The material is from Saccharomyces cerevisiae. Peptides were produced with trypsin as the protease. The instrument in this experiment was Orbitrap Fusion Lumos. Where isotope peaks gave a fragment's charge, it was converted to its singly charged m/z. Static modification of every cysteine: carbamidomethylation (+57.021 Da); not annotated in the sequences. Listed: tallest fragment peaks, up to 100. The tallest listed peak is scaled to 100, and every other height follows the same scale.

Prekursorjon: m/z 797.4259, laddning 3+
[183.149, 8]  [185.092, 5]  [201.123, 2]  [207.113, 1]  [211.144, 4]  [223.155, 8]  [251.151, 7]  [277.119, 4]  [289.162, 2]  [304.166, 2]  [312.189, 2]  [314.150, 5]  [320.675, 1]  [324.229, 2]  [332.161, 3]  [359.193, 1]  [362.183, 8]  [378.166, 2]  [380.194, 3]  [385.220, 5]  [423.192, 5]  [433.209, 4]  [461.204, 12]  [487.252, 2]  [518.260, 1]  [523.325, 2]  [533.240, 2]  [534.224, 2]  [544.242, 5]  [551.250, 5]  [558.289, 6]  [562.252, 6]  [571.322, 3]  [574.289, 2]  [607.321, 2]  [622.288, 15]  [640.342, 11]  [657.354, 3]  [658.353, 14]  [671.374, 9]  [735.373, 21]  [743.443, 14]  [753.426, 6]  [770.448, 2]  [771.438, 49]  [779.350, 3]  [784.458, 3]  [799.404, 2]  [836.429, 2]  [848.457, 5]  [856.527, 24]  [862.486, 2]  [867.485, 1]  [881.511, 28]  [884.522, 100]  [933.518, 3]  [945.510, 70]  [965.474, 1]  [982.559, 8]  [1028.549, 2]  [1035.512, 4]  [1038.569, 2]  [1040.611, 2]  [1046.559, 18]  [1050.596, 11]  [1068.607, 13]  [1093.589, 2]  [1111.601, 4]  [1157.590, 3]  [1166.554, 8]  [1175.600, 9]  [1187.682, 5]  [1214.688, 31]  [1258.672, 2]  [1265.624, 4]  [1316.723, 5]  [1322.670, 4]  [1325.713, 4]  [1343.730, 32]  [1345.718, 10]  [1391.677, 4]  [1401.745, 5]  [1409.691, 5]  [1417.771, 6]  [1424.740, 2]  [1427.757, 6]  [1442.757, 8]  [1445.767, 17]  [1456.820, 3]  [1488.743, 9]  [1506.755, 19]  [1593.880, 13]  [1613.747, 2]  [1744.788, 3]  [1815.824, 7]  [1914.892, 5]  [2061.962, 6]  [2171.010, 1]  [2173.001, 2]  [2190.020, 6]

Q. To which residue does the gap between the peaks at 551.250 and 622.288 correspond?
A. The peaks are 71.038 apart, matching alanine (A) with residue mass 71.037.

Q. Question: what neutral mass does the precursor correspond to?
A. 2389.256 Da, found by subtracting 1.00728 from the m/z and multiplying the difference by 3.

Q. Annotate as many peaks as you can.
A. 423.192 is y3 +M(+15.99)EK | 551.250 is y4 +Q | 622.288 is y5 +A | 735.373 is y6 +L | 848.457 is y7 +I | 945.510 is y8 +P | 1046.559 is y9 +T | 1175.600 is y10 +E | 1322.670 is y11 +F | 1409.691 is y12 +S | 1506.755 is y13 +P | 385.220 is b3 +RLD | 571.322 is b5 +SV | 658.353 is b6 +S | 771.438 is b7 +I | 884.522 is b8 +L | 1068.607 is b10 +PS | 1445.767 is b13 +FET | 359.193 is y3-CH4SO | 487.252 is y4-CH4SO | 533.240 is y4-H2O | 534.224 is y4-NH3 | 558.289 is y5-CH4SO | 671.374 is y6-CH4SO | 784.458 is y7-CH4SO | 881.511 is y8-CH4SO | 982.559 is y9-CH4SO | 1028.549 is y9-H2O | 1111.601 is y10-CH4SO | 1157.590 is y10-H2O | 1258.672 is y11-CH4SO | 1442.757 is y13-CH4SO | 1488.743 is y13-H2O | 640.342 is b6-H2O | 320.675 is b6-H2O++ | 753.426 is b7-H2O | 1050.596 is b10-H2O | 1427.757 is b13-H2O | 743.443 is a7 | 856.527 is a8 | 1040.611 is a10 | 1417.771 is a13 | 183.149 is int(LP-CO) | 185.092 is int(PS) | 201.123 is int(SI) | 211.144 is int(LP) | 277.119 is int(FE) | 314.150 is int(PSF-H2O) | 324.229 is int(ILP) | 332.161 is int(PSF) | 378.166 is int(FET) | 461.204 is int(PSFE) | 523.325 is int(PILAQ) | 562.252 is int(PSFET)

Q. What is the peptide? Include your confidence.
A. RLDSVSILPSFETPILAQM(+15.99)EK
Confidence: firm, 99%

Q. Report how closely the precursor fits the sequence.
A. The m/z should be 797.4260 in theory, so the error is -0.2 ppm.